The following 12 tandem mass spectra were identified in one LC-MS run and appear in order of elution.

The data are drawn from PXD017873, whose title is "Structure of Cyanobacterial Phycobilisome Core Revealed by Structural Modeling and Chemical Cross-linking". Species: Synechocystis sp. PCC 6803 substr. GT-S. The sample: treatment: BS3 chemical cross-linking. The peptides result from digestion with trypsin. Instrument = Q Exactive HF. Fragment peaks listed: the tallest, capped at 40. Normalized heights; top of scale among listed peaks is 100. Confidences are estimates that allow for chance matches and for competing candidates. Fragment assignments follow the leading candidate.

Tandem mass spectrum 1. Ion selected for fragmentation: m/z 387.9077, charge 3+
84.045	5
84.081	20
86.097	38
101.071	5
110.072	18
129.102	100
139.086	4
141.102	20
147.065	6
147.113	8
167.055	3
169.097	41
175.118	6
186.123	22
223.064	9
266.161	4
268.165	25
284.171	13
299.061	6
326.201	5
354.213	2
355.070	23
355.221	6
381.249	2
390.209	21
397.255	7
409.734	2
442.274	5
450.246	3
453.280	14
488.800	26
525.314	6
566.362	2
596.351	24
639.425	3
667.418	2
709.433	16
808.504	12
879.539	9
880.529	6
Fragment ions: y1+ at 147.113, y2+ at 284.171, y3+ at 397.255, y4+ at 525.314, y5+ at 596.351, y6+ at 709.433, y6++ at 355.221, y7+ at 808.504, y8+ at 879.539, y9++ at 488.800, y9+++ at 326.201, b2+ at 186.123, b4+ at 354.213, b5+ at 453.280, b6+ at 566.362, y1-H2O+ at 129.102, y2-H2O+ at 266.161, b2-NH3+ at 169.097, int. PAV at 268.165, int. PAVL at 381.249, int. AQLH at 450.246, imm. Q-NH3 at 84.045, imm. K-NH3 at 84.081, imm. L/I at 86.097, imm. Q at 101.071, imm. H at 110.072
First choice: GKPAVLAQLHK
Confidence: 99%
Species: Synechocystis sp.
Order not shown by the fragments: G1-K2

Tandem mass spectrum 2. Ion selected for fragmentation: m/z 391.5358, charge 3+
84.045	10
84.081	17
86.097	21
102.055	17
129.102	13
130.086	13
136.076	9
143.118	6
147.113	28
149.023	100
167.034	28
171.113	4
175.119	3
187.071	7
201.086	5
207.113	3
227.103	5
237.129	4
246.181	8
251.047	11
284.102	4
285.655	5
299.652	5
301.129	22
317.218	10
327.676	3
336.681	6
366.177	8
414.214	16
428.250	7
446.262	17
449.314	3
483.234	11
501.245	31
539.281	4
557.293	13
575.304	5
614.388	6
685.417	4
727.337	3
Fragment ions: y1+ at 147.113, y2+ at 246.181, y3+ at 317.218, y4+ at 446.262, y5+ at 575.304, y6++ at 336.681, b2+ at 301.129, b3+ at 414.214, b4+ at 501.245, b5++ at 299.652, b6+ at 727.337, y1-H2O+ at 129.102, y1-NH3+ at 130.086, y4-H2O+ at 428.250, y5-H2O+ at 557.293, y6-H2O++ at 327.676, b4-H2O+ at 483.234, int. AV-CO at 143.118, int. AV at 171.113, int. EA at 201.086, int. PE at 227.103, imm. E-H2O at 84.045, imm. K-NH3 at 84.081, imm. L/I at 86.097, imm. E at 102.055, imm. Y at 136.076
First choice: YHISPEEAVK
Confidence: 99%
Species: Synechocystis sp.
Order not shown by the fragments: Y1-H2

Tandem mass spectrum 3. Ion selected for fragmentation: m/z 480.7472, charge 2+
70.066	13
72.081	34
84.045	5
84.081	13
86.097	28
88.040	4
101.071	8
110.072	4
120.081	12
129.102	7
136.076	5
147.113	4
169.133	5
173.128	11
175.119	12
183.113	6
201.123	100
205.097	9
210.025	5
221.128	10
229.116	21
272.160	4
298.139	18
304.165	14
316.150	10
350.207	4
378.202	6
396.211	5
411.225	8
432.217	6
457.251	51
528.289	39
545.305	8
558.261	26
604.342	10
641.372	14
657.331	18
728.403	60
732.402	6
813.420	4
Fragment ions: y1+ at 175.119, y6+ at 558.261, y7+ at 657.331, y9+ at 813.420, b2+ at 205.097, b3+ at 304.165, imm. P at 70.066, imm. V at 72.081, imm. D at 88.040, imm. F at 120.081
First choice: FGVVGGPGDR
Confidence: 99%
Species: Synechocystis sp.
Order not shown by the fragments: G5-D9

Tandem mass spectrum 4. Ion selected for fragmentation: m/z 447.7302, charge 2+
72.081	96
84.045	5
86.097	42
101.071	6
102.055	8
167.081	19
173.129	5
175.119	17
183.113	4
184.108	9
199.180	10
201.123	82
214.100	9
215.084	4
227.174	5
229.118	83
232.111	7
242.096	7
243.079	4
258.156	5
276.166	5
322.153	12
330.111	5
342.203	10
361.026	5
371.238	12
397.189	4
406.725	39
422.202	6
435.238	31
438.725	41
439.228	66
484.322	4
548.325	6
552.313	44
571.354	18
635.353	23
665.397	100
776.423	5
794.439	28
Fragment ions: y1+ at 175.119, y2+ at 322.153, y3+ at 435.238, y4+ at 548.325, y5+ at 635.353, y2-CH4SO+ at 258.156, y3-CH4SO+ at 371.238, y4-CH4SO+ at 484.322, y5-CH4SO+ at 571.354, b2-H2O+ at 242.096, b2-NH3+ at 243.079, b3-NH3+ at 330.111, a1+ at 101.071, a2+ at 232.111, precursor-H2O++ at 438.725, imm. Q-NH3 at 84.045, imm. L/I at 86.097
First choice: QMSLLM(ox)R
Confidence: 99%
Species: Synechocystis sp.
Order not shown by the fragments: Q1-M2
Probable co-eluting peptide: VELIYTR (2+), giving b2+ at 229.118, y2+ at 276.166, b3+ at 342.203, y3+ at 439.228, y4+ at 552.313, y5+ at 665.397, y6+ at 794.439

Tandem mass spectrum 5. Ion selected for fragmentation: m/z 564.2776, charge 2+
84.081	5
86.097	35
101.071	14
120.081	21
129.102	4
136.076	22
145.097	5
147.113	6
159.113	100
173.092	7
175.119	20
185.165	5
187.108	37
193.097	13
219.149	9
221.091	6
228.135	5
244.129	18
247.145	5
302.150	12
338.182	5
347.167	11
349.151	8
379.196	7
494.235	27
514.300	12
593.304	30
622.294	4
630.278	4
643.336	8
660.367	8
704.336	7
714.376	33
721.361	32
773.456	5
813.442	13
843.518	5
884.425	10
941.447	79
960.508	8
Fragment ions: y1+ at 175.119, y3+ at 347.167, y4+ at 494.235, y5+ at 593.304, y6+ at 721.361, y7+ at 884.425, y8+ at 941.447, b2+ at 187.108, b3+ at 244.129, y6-NH3+ at 704.336, a2+ at 159.113, int. GY-CO at 193.097, int. VF-CO at 219.149, int. GY at 221.091, int. QV at 228.135, int. VF at 247.145, int. GYQ at 349.151, imm. Q at 101.071, imm. F at 120.081, imm. Y at 136.076
First choice: SVGYQVFGDR
Confidence: 99%
Species: Synechocystis sp.
Order not shown by the fragments: S1-V2, G8-D9

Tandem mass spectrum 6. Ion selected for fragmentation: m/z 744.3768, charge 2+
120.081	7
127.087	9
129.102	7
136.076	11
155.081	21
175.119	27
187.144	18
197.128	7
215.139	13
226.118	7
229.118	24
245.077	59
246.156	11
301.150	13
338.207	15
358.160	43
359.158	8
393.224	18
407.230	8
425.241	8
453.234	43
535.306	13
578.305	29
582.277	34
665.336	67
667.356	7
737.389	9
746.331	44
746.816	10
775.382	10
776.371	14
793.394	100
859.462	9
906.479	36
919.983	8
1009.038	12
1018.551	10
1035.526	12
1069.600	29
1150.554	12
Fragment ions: y1+ at 175.119, y2+ at 246.156, y3+ at 393.224, y5+ at 578.305, y6+ at 665.336, y7+ at 793.394, y8+ at 906.479, y9+ at 1035.526, y10+ at 1150.554, b3+ at 338.207, b4+ at 453.234, b5+ at 582.277, y7-H2O+ at 775.382, y7-NH3+ at 776.371, a2+ at 197.128, a4+ at 425.241, int. LD at 229.118, int. DE at 245.077, int. LDE at 358.160, imm. F at 120.081
First choice: (pyro)-QILDEIQSGQFAR
Confidence: 99%
Species: Synechocystis sp.
Order not shown by the fragments: Q1-L3, G9-Q10

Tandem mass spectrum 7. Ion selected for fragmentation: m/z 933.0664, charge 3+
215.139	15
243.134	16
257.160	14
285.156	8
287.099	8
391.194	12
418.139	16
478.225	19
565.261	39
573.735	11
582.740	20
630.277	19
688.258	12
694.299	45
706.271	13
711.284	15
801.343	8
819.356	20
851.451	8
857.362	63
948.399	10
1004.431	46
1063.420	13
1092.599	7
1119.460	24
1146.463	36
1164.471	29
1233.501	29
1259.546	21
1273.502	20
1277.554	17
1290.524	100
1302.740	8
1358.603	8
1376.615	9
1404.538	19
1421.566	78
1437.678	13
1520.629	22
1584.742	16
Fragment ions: y3+ at 391.194, y4+ at 478.225, y5+ at 565.261, y6+ at 694.299, y7+ at 857.362, y8+ at 1004.431, y9+ at 1119.460, y10+ at 1233.501, y11+ at 1290.524, y12+ at 1421.566, y12++ at 711.284, y13+ at 1520.629, b2+ at 243.134, b6+ at 706.271, b7+ at 819.356, b8+ at 948.399, b9+ at 1063.420, b10+ at 1164.471, b11+ at 1277.554, b12+ at 1376.615, y11-NH3+ at 1273.502, y12-NH3+ at 1404.538, b6-H2O+ at 688.258, b7-H2O+ at 801.343, b10-H2O+ at 1146.463, b11-H2O+ at 1259.546, b12-H2O+ at 1358.603, a2+ at 215.139, int. GND at 287.099, int. MGND at 418.139
First choice: IESDC(cam)TIEDTLVMGNDFYESSSER
Confidence: 99%
Species: Synechocystis sp.
Order not shown by the fragments: I1-E2, S3-T6, S22-R24

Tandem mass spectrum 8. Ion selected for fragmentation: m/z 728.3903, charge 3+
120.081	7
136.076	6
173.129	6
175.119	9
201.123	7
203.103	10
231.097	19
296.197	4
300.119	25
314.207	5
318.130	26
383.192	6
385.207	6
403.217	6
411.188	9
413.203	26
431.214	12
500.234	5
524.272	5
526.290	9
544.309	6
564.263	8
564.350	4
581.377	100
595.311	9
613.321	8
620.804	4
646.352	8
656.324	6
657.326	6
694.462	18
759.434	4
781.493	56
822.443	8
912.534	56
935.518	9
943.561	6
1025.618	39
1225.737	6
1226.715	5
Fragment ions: y1+ at 175.119, y6+ at 646.352, y7+ at 759.434, y9+ at 943.561, b8++ at 500.234, b9++ at 564.263, b10++ at 620.804, b11++ at 656.324, imm. Y at 136.076
First choice: DRHAEYVQQLALLAASLER
Confidence: 90%
Species: Synechocystis sp.
Order not shown by the fragments: D1-Q8, A14-E18
Probable co-eluting peptide: TESILMSLPPLVR (2+), giving b2+ at 231.097, b3+ at 318.130, b4+ at 431.214, y5+ at 581.377, y6+ at 694.462, y7+ at 781.493, y8+ at 912.534, y9+ at 1025.618, y11+ at 1225.737

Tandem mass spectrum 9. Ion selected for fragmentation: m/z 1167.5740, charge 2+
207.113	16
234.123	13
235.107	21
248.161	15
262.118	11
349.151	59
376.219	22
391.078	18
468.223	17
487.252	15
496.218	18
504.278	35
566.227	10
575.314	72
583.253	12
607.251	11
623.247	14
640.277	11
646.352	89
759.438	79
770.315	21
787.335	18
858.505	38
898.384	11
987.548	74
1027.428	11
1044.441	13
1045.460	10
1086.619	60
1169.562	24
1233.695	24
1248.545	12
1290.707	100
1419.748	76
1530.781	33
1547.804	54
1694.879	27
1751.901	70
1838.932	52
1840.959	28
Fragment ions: y2+ at 248.161, y3+ at 376.219, y4+ at 504.278, y5+ at 575.314, y6+ at 646.352, y7+ at 759.438, y8+ at 858.505, y9+ at 987.548, y10+ at 1086.619, y11+ at 1233.695, y12+ at 1290.707, y13+ at 1419.748, y14+ at 1547.804, y15+ at 1694.879, y16+ at 1751.901, y17+ at 1838.932, b2+ at 235.107, b3+ at 349.151, b4+ at 496.218, b5+ at 583.253, b6+ at 640.277, b7+ at 787.335, b9+ at 1044.441, b11+ at 1248.545, y4-NH3+ at 487.252, y14-NH3+ at 1530.781, b5-NH3+ at 566.227, b6-NH3+ at 623.247, b7-NH3+ at 770.315, b8-NH3+ at 898.384, b9-NH3+ at 1027.428, a2+ at 207.113, a4+ at 468.223, int. NF-CO at 234.123, int. NF at 262.118
First choice: AYNFSGFQEGFVEVLAAQQTK
Confidence: 99%
Species: Synechocystis sp.
Order not shown by the fragments: A1-Y2, T20-K21

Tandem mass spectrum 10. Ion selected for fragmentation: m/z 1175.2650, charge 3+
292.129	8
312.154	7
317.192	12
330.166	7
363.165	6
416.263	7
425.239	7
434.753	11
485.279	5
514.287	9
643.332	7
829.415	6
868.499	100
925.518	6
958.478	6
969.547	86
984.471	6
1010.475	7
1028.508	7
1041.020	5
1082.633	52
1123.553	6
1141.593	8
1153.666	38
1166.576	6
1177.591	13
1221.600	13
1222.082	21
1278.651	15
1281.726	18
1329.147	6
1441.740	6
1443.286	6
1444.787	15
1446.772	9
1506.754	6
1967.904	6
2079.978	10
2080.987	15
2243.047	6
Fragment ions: y3+ at 317.192, y4+ at 416.263, y8+ at 868.499, y8++ at 434.753, y9+ at 969.547, y9++ at 485.279, y10+ at 1082.633, y11+ at 1153.666, y12+ at 1281.726, y13+ at 1444.787, b3+ at 330.166, b5+ at 514.287, b6+ at 643.332, b7+ at 829.415, b9+ at 1028.508, b10+ at 1141.593, b11+ at 1278.651, b18+ at 2079.978, b19+ at 2243.047, b21++ at 1221.600, b3-H2O+ at 312.154, b4-H2O+ at 425.239, b9-H2O+ at 1010.475, int. YQ at 292.129, int. YQA at 363.165, b18+ iso1 at 2080.987
First choice: DLTLAEWQALHPAFEEDIYQAITPQQVVAAR
Confidence: 99%
Species: Synechocystis sp.
Order not shown by the fragments: D1-T3, L4-A5, Q8-A9, P12-I18, P24-V27, A29-R31

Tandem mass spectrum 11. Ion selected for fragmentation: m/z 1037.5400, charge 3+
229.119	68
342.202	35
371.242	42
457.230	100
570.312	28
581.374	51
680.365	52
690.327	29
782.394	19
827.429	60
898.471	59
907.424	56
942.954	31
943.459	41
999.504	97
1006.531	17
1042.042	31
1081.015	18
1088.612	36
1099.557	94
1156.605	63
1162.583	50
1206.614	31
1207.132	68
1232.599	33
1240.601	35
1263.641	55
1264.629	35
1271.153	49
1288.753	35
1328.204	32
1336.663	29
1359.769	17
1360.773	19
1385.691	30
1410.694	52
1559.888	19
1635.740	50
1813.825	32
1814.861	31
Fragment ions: y3+ at 371.242, y5+ at 581.374, y9+ at 1088.612, y11+ at 1288.753, y12+ at 1359.769, y18++ at 1006.531, y19++ at 1042.042, y22++ at 1206.614, y23++ at 1271.153, b2+ at 229.119, b3+ at 342.202, b4+ at 457.230, b5+ at 570.312, b10+ at 1099.557, b7-H2O+ at 782.394, b26-NH3++ at 1410.694, y12+ iso1 at 1360.773
First choice: DLLDIETIDASTYETAATVLEQHPIPVR
Confidence: 90%
Species: Synechocystis sp.
Order not shown by the fragments: D1-L2, T7-D9, S11-A16, T18-V19, L20-H23, P24-I25, P26-R28

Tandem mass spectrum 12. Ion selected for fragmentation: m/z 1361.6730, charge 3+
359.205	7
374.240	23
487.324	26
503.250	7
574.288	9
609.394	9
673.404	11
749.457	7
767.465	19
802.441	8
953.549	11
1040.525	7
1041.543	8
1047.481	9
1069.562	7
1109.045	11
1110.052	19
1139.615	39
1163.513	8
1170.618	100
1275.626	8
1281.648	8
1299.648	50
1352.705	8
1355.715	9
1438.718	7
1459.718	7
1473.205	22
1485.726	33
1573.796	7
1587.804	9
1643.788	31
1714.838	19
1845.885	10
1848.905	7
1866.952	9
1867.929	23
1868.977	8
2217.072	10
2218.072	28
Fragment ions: y3+ at 374.240, y4+ at 487.324, y5+ at 673.404, y6+ at 802.441, y10+ at 1170.618, y11+ at 1299.648, y12+ at 1485.726, y14+ at 1643.788, y15+ at 1714.838, y19+ at 2217.072, y19++ at 1109.045, b6+ at 609.394, b8+ at 767.465, b9+ at 953.549, b11+ at 1139.615, b14+ at 1438.718, b18+ at 1866.952, y11-H2O+ at 1281.648, b8-H2O+ at 749.457, b18-H2O+ at 1848.905, int. PLYE at 503.250, int. PLYEA at 574.288
First choice: VVTPVLSAWDAPSDPLSMPLYEAGTWEPAEAEWLINK
Confidence: 90%
Species: Synechocystis sp.
Order not shown by the fragments: V1-L6, S7-A8, D10-A11, P12-D14, P15-M18, P19-E22, G24-T25, P28-A31, I35-K37